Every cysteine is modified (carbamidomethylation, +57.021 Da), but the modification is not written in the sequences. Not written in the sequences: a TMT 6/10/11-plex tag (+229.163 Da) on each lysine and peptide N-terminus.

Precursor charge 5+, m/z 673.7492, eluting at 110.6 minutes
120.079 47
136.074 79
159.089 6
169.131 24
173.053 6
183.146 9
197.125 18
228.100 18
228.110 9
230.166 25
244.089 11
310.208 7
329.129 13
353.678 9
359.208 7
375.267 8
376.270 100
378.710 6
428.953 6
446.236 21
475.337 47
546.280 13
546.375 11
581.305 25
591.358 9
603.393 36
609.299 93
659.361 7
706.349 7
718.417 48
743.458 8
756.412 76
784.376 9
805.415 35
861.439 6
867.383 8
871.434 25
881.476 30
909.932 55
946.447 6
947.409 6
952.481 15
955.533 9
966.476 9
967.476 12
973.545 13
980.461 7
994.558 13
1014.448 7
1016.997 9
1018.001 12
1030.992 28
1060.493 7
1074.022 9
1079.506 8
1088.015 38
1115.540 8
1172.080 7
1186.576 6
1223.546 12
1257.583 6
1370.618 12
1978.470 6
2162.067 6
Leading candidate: ESYPVFYLFRDGDLENPVLYN[+0.9840]GAVK (secure, 99%)
Modified residues: deamidation on N21
Monoisotopic mass: 3363.7433 Da
Backbone bonds with an ion: 18 of 24
Neutral mass: 3363.710 Da
Order not shown by the fragments: L8-D13, P17-V18
Peak assignments:
y1+: 376.27
y2+: 475.34
y3+: 546.38
y4+: 603.39
y5+: 718.42
y6+: 881.48
y7+: 994.56
b1+: 359.21
b2+: 446.24
b3+: 609.30
b4+: 706.35
b5+: 805.42
b6+: 952.48
b7+: 1115.54
b13++: 909.93
b14++: 966.48
b15++: 1030.99
b16++: 1088.02
b16-NH3++: 1079.51
a3+: 581.31
internal-PV-CO: 169.13
internal-DG: 173.05
internal-PV: 197.13
internal-EN: 244.09
internal-PVL: 310.21
imm(F): 120.08
imm(Y): 136.07
cleaved tag: 230.17

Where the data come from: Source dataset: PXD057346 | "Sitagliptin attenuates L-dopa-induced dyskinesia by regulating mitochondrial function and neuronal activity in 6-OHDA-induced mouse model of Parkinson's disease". The sample analysed here came from Mus musculus. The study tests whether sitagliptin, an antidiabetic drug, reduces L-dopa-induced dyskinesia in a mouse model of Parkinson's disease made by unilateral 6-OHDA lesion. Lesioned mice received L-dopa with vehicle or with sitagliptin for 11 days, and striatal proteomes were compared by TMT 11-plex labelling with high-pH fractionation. Sample conditions: run type: fraction series; material: striatum; mixed conditions: vehicle + L-dopa and sitagliptin + L-dopa; fraction: fraction 05. Digested with trypsin. Mass spectrometer: Orbitrap Exploris 240. Fragmentation method: HCD.